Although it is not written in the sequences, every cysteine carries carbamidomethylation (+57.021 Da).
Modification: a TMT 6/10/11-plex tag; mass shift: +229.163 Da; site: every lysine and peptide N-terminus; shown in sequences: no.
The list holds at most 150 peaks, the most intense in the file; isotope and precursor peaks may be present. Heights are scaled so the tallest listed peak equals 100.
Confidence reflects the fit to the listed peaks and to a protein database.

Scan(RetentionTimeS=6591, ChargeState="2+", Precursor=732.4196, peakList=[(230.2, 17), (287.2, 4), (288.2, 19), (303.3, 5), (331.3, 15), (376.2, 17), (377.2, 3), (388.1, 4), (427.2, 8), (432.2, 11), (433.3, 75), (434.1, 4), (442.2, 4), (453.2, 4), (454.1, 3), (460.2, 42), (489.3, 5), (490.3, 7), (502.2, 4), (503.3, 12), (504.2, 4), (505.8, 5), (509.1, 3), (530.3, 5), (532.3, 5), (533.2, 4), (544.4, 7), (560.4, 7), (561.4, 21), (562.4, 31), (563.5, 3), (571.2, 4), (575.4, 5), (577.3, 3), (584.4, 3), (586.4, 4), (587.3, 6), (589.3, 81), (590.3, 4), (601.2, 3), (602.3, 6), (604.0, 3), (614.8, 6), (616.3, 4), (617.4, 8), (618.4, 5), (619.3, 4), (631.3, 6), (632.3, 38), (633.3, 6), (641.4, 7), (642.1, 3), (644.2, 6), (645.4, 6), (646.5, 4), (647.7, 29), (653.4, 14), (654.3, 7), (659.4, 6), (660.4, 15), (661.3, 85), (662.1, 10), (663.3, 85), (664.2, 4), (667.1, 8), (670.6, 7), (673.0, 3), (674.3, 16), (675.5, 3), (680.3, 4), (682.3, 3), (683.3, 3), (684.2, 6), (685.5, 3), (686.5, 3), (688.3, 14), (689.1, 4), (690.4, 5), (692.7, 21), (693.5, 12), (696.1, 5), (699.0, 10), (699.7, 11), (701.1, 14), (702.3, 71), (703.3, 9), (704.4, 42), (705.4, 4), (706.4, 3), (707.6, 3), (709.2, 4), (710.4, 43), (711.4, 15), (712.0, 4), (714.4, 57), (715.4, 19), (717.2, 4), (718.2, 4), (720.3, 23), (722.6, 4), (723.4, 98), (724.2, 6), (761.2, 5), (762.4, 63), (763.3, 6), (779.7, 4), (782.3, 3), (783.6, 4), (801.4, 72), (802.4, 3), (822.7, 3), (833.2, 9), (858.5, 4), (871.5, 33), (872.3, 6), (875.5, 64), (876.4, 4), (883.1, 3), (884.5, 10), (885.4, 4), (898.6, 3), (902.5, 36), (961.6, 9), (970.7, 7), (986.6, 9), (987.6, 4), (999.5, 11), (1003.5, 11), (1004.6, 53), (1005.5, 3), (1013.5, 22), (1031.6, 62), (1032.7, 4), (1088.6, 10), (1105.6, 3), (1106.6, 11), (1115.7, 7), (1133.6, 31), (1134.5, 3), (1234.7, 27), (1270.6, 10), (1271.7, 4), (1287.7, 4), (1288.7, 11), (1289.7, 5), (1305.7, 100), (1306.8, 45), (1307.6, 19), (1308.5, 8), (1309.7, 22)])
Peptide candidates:
1) TEEIVTEGK 99%
Theoretical neutral mass: 1462.8285 Da
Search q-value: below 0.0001
Measured neutral mass: 1462.825 Da
Fragment assignments: y1 = 376.2, y2 = 433.3, y3 = 562.4, y4 = 663.3, y5 = 762.4, y6 = 875.5, y7 = 1004.6, y8 = 1133.6, b1 = 331.3, b2 = 460.2, b3 = 589.3, b4 = 702.3, b5 = 801.4, b6 = 902.5, b7 = 1031.6, b8 = 1088.6, y4-H2O = 645.4, y6-NH3 = 858.5, y7-H2O = 986.6, b2-H2O = 442.2, b3-H2O = 571.2, b6-H2O = 884.5, b7-H2O = 1013.5, a1 = 303.3, a2 = 432.2, a3 = 561.4, a4 = 674.3, a7 = 1003.5, precursor-H2O++ = 723.4, y1 M+1 = 377.2, y2 M+1 = 434.1, y3 M+1 = 563.5, b3 M+1 = 590.3, y4 M+1 = 664.2, b4 M+1 = 703.3, y5 M+1 = 763.3, b5 M+1 = 802.4, y6 M+1 = 876.4, b6-H2O M+1 = 885.4, y7 M+1 = 1005.5, b7 M+1 = 1032.7, y8 M+1 = 1134.5

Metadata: The sample under study is from Rattus norvegicus. Recorded for this sample: strain: Han Wistar (RjHan:WI); time: 12 weeks on diet; diet: CDAA and CSAA animals mixed in one TMT plex. Peptides were produced with trypsin as the protease. Instrument: Orbitrap Fusion Lumos; fragmentation: CID. Expect fragment mass errors of up to 0.5 m/z.